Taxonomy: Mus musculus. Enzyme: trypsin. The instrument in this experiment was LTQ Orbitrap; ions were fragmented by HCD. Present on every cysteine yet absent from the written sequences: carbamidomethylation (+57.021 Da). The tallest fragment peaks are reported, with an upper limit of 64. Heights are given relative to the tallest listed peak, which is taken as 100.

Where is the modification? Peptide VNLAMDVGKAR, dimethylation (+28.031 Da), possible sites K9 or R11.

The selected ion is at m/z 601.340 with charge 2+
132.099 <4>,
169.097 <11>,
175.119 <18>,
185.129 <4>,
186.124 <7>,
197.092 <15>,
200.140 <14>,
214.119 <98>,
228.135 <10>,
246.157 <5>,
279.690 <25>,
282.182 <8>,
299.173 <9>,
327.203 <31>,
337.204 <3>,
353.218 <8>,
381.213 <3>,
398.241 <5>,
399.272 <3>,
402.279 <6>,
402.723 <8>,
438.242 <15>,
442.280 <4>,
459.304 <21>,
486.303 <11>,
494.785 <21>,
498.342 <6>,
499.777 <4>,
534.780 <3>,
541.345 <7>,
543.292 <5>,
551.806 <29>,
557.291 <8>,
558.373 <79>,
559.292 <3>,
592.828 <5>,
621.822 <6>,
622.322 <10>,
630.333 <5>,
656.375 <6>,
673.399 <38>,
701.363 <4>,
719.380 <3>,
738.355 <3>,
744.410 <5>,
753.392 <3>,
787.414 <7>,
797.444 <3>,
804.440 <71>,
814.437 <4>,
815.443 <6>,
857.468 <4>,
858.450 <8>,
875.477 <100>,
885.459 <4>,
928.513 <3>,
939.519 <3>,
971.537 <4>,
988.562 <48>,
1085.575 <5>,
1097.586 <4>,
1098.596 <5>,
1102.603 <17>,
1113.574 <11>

Modification site K9, peptide VNLAMDVGK[+28.0313]AR. y1 at 175.119 and y2 at 246.157: consistent with K9, not with R11.

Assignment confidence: 90%
Ion assignments:
m/z 175.119: y1
m/z 185.129: int(LA)
m/z 186.124: a2
m/z 197.092: b2-NH3
m/z 200.140: int(NL-CO)
m/z 214.119: b2
m/z 228.135: int(NL)
m/z 246.157: y2
m/z 279.690: y5^2
m/z 299.173: int(NLA)
m/z 327.203: b3
m/z 337.204: y6^2
m/z 381.213: b4-NH3
m/z 398.241: b4
m/z 402.279: y3
m/z 402.723: y7^2
m/z 438.242: y8^2
m/z 442.280: y4-NH3
m/z 459.304: y4
m/z 494.785: y9^2
m/z 541.345: y5-NH3
m/z 543.292: y10-NH3^2
m/z 551.806: y10^2
m/z 558.373: y5
m/z 592.828: p-NH3^2
m/z 656.375: y6-NH3
m/z 673.399: y6
m/z 787.414: y7-NH3
m/z 804.440: y7
m/z 857.468: y8-H2O
m/z 858.450: y8-NH3
m/z 875.477: y8
m/z 971.537: y9-NH3
m/z 988.562: y9
m/z 1085.575: y10-NH3
m/z 1102.603: y10